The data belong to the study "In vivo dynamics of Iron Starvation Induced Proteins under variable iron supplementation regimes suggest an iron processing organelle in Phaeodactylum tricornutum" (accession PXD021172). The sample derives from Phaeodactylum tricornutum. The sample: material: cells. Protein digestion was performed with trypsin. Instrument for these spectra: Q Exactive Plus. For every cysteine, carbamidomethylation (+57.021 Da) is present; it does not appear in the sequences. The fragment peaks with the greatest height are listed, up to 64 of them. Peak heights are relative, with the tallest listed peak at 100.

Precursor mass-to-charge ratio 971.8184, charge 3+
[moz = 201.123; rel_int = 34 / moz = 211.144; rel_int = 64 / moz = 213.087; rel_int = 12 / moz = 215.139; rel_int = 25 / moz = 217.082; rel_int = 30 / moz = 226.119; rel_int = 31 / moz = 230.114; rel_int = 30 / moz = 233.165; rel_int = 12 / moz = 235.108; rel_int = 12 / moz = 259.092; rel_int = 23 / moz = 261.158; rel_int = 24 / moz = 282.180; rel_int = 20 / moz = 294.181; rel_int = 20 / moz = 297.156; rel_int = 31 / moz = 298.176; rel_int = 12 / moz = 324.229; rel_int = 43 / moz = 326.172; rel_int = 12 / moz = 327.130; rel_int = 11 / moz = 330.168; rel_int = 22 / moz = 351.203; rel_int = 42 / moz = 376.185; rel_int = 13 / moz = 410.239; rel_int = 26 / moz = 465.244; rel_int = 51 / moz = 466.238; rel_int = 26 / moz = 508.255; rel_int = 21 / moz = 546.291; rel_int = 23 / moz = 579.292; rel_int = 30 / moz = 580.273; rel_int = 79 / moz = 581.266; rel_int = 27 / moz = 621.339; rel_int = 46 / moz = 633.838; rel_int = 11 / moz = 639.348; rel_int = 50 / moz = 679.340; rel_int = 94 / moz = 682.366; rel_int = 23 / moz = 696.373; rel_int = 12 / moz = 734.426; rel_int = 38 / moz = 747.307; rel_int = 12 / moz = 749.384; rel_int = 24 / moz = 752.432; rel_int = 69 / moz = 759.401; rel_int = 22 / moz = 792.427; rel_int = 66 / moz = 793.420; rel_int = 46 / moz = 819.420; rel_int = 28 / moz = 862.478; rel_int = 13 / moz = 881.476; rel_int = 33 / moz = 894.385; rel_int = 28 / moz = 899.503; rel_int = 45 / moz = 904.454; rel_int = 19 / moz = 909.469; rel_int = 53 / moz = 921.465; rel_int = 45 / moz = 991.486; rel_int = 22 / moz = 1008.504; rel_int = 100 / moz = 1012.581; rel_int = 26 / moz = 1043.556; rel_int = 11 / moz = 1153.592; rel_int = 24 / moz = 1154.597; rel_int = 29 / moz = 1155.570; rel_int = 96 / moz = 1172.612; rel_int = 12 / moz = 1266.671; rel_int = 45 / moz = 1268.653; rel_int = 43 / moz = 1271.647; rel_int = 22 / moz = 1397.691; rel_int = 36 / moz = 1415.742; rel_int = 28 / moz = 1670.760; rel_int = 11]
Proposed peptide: GPAATGALIFLCAGSEELFSEIVDNGFK (99%)
Modified residues: only the fixed ones; Chemical formula: C131H201N31O42S; Calculated monoisotopic mass: 2912.4266 Da; Error: +2.3 ppm; Cleavages seen: 18 of 27; Protein match: Oxidoreductase (PHATRDRAFT_17487, B7FPF9); Protein positions: 136-163; Neutral mass: 2912.433 Da; Order not shown by the fragments: G1-A3, T5-L8, A13-E16, F27-K28
Labelled peaks:
217.082	int. SE
226.119	b3
230.114	int. ATG
233.165	int. IF-CO
235.108	int. FS
259.092	int. EE
261.158	int. IF
294.181	y2
297.156	b4
330.168	int. SEI
351.203	y3
465.244	y4
508.255	b7-H2O
580.273	y5
621.339	b8-H2O
639.348	b8
679.340	y6
734.426	b9-H2O
752.432	b9
792.427	y7
881.476	b10-H2O
899.503	b10
921.465	y8
991.486	y9-NH3
1008.504	y9
1012.581	b11
1154.597	b12-H2O
1155.570	y10
1172.612	b12
1268.653	y11
1397.691	y12